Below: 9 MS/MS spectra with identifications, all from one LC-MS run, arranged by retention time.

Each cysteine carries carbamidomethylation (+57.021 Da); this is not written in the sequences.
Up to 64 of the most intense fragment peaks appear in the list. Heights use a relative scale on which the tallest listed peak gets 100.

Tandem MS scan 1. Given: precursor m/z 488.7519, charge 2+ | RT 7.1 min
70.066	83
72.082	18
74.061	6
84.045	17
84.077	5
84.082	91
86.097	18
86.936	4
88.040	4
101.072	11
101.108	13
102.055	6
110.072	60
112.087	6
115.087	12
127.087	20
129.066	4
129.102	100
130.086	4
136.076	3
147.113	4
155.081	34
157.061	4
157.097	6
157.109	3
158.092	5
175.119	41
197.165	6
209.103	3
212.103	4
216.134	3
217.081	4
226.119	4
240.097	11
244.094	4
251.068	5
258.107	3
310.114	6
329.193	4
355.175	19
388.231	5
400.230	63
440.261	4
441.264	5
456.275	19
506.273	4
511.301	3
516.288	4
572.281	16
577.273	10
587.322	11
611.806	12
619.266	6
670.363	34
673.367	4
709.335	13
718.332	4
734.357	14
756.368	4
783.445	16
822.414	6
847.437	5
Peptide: GPLHGDPQR
Assignment confidence: 0.99
Labelled peaks:
- 70.066: P immonium
- 84.045: Q-NH3 immonium
- 86.097: L/I immonium
- 88.040: D immonium
- 101.072: Q immonium
- 110.072: H immonium
- 112.087: R-NH3 immonium
- 127.087: a2
- 155.081: b2
- 157.109: y1-H2O
- 158.092: y1-NH3
- 175.119: y1
- 226.119: int PQ
- 310.114: int HGD
- 355.175: y6++
- 400.230: y3
- 572.281: y5
- 577.273: b6
- 709.335: y6
- 822.414: y7

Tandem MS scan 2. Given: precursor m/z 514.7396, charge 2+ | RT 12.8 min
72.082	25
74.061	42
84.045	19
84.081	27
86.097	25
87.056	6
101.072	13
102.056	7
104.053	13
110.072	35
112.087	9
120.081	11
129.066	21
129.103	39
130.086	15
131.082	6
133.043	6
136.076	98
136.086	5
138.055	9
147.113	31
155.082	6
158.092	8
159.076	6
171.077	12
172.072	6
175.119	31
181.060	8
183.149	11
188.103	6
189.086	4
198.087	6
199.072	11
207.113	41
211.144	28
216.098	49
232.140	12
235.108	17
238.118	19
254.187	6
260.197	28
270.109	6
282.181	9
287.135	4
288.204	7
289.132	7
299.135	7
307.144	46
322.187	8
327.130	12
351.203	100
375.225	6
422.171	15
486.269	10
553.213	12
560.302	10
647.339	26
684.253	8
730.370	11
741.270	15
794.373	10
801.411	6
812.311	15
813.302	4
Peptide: YAM(ox)SGGADLK
Assignment confidence: 0.99
Labelled peaks:
- 84.081: K-NH3 immonium
- 86.097: L/I immonium
- 104.053: M immonium
- 129.103: y1-H2O
- 130.086: y1-NH3
- 136.076: Y immonium
- 147.113: y1
- 207.113: a2
- 235.108: b2
- 260.197: y2
- 375.225: y3
- 560.302: y6
- 647.339: y7
- 730.370: y8-CH4SO
- 794.373: y8
- 801.411: y9-CH4SO

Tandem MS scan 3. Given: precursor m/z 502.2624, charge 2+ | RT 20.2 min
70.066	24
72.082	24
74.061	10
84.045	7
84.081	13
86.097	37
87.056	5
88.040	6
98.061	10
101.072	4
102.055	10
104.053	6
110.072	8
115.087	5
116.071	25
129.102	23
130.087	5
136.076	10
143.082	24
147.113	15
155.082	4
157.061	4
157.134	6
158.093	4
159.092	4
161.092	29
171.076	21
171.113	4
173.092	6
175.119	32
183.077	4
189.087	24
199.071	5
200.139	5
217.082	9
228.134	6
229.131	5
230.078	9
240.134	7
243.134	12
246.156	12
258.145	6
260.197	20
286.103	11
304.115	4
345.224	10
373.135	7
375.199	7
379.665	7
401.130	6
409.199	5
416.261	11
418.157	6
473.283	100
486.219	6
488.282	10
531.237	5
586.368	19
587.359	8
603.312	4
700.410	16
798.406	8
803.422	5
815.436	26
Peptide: STDNLGAVAR
Assignment confidence: 0.99
Labelled peaks:
- 72.082: V immonium
- 74.061: T immonium
- 86.097: L/I immonium
- 87.056: N immonium
- 88.040: D immonium
- 158.093: y1-NH3
- 161.092: a2
- 171.076: b2-H2O
- 171.113: int LG
- 175.119: y1
- 189.087: b2
- 199.071: int TD-H2O
- 200.139: int NL-CO
- 217.082: int TD
- 228.134: int NL
- 229.131: y2-NH3
- 230.078: int DN
- 246.156: y2
- 286.103: b3-H2O
- 304.115: b3
- 345.224: y3
- 401.130: b4-NH3
- 416.261: y4
- 418.157: b4
- 473.283: y5
- 531.237: b5
- 586.368: y6
- 700.410: y7
- 798.406: y8-NH3
- 815.436: y8

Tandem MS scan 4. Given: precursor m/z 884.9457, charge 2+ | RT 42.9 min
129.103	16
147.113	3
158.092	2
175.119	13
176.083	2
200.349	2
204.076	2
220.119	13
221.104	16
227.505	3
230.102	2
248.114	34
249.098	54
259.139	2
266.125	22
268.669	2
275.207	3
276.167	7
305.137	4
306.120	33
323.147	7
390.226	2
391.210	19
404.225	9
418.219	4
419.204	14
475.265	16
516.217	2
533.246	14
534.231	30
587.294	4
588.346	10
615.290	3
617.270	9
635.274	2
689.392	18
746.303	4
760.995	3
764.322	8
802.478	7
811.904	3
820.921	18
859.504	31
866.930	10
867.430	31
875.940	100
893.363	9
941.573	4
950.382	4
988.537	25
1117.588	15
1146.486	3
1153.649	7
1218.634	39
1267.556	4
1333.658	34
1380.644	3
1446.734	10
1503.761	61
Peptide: QHGLDTEEGLTLAQTR
Assignment confidence: 0.99
Labelled peaks:
- 158.092: y1-NH3
- 175.119: y1
- 248.114: b2-H2O
- 249.098: b2-NH3
- 259.139: y2-NH3
- 266.125: b2
- 276.167: y2
- 305.137: b3-H2O
- 306.120: b3-NH3
- 323.147: b3
- 404.225: y3
- 418.219: b4-H2O
- 419.204: b4-NH3
- 475.265: y4
- 533.246: b5-H2O
- 534.231: b5-NH3
- 588.346: y5
- 635.274: b6-NH3
- 689.392: y6
- 764.322: b7-NH3
- 802.478: y7
- 811.904: y15-H2O++
- 820.921: y15++
- 859.504: y8
- 875.940: precursor-H2O++
- 893.363: b8-NH3
- 950.382: b9-NH3
- 988.537: y9
- 1117.588: y10
- 1218.634: y11
- 1333.658: y12
- 1446.734: y13
- 1503.761: y14

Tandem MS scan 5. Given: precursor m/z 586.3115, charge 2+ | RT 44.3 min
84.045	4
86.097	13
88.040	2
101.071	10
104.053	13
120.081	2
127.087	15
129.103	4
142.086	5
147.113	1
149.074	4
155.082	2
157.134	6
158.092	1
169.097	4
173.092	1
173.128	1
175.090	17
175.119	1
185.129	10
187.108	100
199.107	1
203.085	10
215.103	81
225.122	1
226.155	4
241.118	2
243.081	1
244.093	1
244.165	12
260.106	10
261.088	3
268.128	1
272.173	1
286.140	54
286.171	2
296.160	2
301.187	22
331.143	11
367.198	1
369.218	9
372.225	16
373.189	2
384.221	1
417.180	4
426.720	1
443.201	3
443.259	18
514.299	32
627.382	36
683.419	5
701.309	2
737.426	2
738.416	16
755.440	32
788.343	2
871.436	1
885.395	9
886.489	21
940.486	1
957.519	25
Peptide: DVAMQIAAAGPK
Assignment confidence: 0.99
Labelled peaks:
- 84.045: Q-NH3 immonium
- 86.097: L/I immonium
- 88.040: a1
- 101.071: Q immonium
- 104.053: M immonium
- 127.087: int GP-CO
- 129.103: y1-H2O
- 147.113: y1
- 155.082: int GP
- 157.134: int IA-CO
- 175.090: int AM-CO
- 185.129: int IA
- 187.108: a2
- 203.085: int AM
- 215.103: b2
- 226.155: y2-H2O
- 244.165: y2
- 260.106: int MQ
- 268.128: b3-H2O
- 286.140: b3
- 301.187: y3
- 331.143: int AMQ
- 372.225: y4
- 373.189: int MQI
- 417.180: b4
- 443.259: y5
- 514.299: y6
- 627.382: y7
- 738.416: y8-NH3
- 755.440: y8
- 871.436: b9
- 886.489: y9
- 940.486: y10-NH3
- 957.519: y10

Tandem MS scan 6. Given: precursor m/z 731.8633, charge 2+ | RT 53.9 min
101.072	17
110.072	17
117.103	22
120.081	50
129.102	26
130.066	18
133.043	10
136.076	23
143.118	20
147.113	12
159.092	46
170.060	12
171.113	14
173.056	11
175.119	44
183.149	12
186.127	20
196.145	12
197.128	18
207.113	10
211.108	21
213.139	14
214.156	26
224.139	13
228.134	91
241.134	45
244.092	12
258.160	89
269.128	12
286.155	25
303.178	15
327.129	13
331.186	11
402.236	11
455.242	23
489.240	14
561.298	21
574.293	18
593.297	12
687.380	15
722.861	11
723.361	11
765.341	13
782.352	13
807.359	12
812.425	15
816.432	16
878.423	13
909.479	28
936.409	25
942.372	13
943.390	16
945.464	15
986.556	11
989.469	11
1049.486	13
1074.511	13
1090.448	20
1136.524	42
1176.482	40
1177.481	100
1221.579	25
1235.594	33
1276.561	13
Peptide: VQVSIEMDSGEIR
Assignment confidence: 0.99
Labelled peaks:
- 101.072: Q immonium
- 175.119: y1
- 211.108: b2-NH3
- 228.134: b2
- 561.298: y5
- 722.861: precursor-H2O++
- 723.361: precursor-H2O++ iso1
- 807.359: y7
- 936.409: y8
- 989.469: b9
- 1049.486: y9
- 1136.524: y10
- 1235.594: y11

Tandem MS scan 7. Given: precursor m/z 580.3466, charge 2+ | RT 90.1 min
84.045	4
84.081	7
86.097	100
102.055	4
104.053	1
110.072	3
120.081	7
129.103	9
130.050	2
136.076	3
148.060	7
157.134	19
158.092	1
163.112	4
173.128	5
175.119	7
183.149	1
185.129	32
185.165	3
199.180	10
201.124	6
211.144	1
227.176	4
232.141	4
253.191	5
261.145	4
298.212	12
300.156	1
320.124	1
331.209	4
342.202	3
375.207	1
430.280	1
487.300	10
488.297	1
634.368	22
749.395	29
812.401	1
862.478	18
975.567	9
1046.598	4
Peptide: LALLDFGVVGR
Assignment confidence: 0.99
Labelled peaks:
- 86.097: L/I immonium
- 120.081: F immonium
- 157.134: a2
- 158.092: y1-NH3
- 175.119: y1
- 185.129: b2
- 199.180: int LL-CO
- 227.176: int LL
- 232.141: y2
- 298.212: b3
- 320.124: int DFG
- 331.209: y3
- 342.202: int LLD
- 430.280: y4
- 487.300: y5
- 634.368: y6
- 749.395: y7
- 862.478: y8
- 975.567: y9
- 1046.598: y10

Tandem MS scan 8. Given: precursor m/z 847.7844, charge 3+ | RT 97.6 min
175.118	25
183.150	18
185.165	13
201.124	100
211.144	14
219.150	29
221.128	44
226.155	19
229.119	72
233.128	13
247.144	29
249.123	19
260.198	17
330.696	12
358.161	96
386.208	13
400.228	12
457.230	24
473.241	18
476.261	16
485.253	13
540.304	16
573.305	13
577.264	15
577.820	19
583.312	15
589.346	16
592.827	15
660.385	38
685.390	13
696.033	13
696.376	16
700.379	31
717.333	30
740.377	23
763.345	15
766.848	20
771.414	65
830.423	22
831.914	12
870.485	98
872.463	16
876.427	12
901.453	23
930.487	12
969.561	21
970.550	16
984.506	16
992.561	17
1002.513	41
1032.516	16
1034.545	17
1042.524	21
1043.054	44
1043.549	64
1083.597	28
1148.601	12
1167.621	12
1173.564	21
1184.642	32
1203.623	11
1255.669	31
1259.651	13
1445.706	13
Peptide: DIEVPKSWSMLATNVVASKYFR
Assignment confidence: 0.90
Labelled peaks:
- 175.118: y1
- 201.124: a2
- 226.155: int PK
- 229.119: b2
- 358.161: b3
- 386.208: y6++
- 457.230: b4
- 485.253: y3
- 592.827: y10++
- 700.379: y5
- 771.414: y6
- 870.485: y7
- 930.487: y16++
- 969.561: y8
- 1034.545: y18-NH3++
- 1042.524: b9
- 1043.054: y18++
- 1043.549: y18++ iso1
- 1083.597: y9
- 1148.601: y20-NH3++
- 1167.621: y10-NH3
- 1173.564: b10
- 1184.642: y10
- 1255.669: y11

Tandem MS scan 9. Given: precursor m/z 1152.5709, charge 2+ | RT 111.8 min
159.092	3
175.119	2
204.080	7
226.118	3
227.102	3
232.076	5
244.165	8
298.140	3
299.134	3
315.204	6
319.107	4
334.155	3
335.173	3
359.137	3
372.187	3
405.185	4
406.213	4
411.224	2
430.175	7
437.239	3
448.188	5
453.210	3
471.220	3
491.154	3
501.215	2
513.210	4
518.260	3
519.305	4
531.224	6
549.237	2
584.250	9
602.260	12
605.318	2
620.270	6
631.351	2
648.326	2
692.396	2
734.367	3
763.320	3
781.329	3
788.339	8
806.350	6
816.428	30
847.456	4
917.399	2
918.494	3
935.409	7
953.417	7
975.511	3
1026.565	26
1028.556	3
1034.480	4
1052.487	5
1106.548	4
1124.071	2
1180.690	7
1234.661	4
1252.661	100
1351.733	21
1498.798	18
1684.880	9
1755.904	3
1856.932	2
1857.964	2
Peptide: TASGMTAWFVPEPLPAELAGMK
Assignment confidence: 0.99
Labelled peaks:
- 159.092: W immonium
- 227.102: int PE
- 298.140: int PAE
- 299.134: b4-H2O
- 334.155: int WF
- 335.173: y3
- 406.213: y4
- 411.224: int LPAE
- 430.175: b5-H2O
- 437.239: int PEPL
- 448.188: b5
- 531.224: b6-H2O
- 549.237: b6
- 602.260: b7-H2O
- 620.270: b7
- 788.339: b8-H2O
- 806.350: b8
- 816.428: y8
- 935.409: b9-H2O
- 953.417: b9
- 1026.565: y10
- 1034.480: b10-H2O
- 1052.487: b10
- 1234.661: y12-H2O
- 1252.661: y12
- 1351.733: y13
- 1498.798: y14
- 1684.880: y15
- 1755.904: y16

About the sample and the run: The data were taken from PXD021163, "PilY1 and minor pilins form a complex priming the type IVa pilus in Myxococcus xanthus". The sample originates from Myxococcus xanthus DK 1622. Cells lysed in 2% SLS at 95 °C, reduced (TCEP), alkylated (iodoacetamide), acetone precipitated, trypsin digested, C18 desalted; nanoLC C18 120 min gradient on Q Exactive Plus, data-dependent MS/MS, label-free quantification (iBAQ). Conditions of this sample: strain: DK1622 derivative. Enzyme: trypsin.